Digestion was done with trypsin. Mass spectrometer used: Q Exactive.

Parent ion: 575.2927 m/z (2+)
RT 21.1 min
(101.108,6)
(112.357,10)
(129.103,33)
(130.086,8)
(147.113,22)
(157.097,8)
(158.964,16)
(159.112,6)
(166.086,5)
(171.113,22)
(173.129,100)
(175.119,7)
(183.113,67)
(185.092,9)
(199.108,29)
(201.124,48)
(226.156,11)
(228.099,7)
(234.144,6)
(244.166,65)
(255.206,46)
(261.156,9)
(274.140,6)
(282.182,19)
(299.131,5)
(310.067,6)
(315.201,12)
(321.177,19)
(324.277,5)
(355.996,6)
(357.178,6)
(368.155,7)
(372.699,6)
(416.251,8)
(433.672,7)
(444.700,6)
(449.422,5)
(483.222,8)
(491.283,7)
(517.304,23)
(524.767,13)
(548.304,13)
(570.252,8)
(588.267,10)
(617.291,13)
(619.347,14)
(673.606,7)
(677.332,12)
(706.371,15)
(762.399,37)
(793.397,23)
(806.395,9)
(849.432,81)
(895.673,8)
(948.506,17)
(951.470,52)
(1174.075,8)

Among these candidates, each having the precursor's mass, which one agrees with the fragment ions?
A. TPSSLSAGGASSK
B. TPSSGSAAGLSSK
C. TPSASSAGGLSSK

C.

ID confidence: 99%
What each peak is:
y1+: 147.113
y2+: 234.144
y3+: 321.177
y5+: 491.283
y6+: 548.304
y7+: 619.347
y8+: 706.371
y9+: 793.397
y11+: 951.470
y12++: 524.767
b2+: 199.108
b4+: 357.178
y1-H2O+: 129.103
y1-NH3+: 130.086
y4-H2O+: 416.251
a2+: 171.113
K immonium: 101.108